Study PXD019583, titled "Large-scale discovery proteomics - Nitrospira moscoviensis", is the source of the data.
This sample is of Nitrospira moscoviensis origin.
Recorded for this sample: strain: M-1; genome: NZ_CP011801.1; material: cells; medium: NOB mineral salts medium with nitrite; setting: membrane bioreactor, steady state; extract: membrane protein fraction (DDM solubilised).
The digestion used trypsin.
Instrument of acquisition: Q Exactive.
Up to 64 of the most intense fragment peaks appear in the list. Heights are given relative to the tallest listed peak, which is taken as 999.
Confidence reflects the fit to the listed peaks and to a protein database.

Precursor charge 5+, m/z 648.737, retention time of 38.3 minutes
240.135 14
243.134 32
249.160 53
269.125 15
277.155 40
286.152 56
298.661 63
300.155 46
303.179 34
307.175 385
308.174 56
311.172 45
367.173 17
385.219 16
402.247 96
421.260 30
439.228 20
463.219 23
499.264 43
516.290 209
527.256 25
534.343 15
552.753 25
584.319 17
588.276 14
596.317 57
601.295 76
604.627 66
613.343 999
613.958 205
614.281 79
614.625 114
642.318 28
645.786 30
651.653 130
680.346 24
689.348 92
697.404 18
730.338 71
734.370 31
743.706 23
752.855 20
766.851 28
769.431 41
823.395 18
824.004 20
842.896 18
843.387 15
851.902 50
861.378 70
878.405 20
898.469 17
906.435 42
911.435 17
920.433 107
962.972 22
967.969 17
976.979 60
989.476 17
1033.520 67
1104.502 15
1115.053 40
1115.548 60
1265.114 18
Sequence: ERSIDEMKDADELIGHILYLEGVPNVQR
Est. probability: 99%
Also possible: n/a
Calculated mass: 3238.6292 Da
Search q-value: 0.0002
Protein: Bacterioferritin (bfrB, A0A0K2G8K8)
Location: 46-73
Ions assigned: 243.134 [internal EL], 249.160 [internal LY-CO], 269.125 [b2-NH3], 277.155 [internal LY], 286.152 [b2], 298.661 [y5-NH3++], 300.155 [internal LEG], 303.179 [y2], 307.175 [y5++], 308.174 [internal IGH], 311.172 [internal VPN], 385.219 [y7++], 402.247 [y3], 421.260 [internal LIGH], 439.228 [internal PNVQ], 463.219 [internal YLEG], 499.264 [y4-NH3], 516.290 [y4], 552.753 [b9++], 588.276 [b10++], 596.317 [y5-NH3], 601.295 [b5], 613.343 [y5], 613.958 [b16+++], 645.786 [b11++], 651.653 [b17+++], 689.348 [b18+++], 730.338 [b6], 743.706 [b19+++], 766.851 [b13++], 769.431 [y7], 823.395 [b14++], 842.896 [b15-H2O++], 843.387 [b15-NH3++], 851.902 [b15++], 861.378 [b7], 898.469 [y8], 911.435 [b16-H2O++], 920.433 [b16++], 967.969 [b17-H2O++], 976.979 [b17++], 989.476 [b8], 1033.520 [b18++], 1104.502 [b9], 1115.053 [b19++], 1115.548 [b19++ iso1]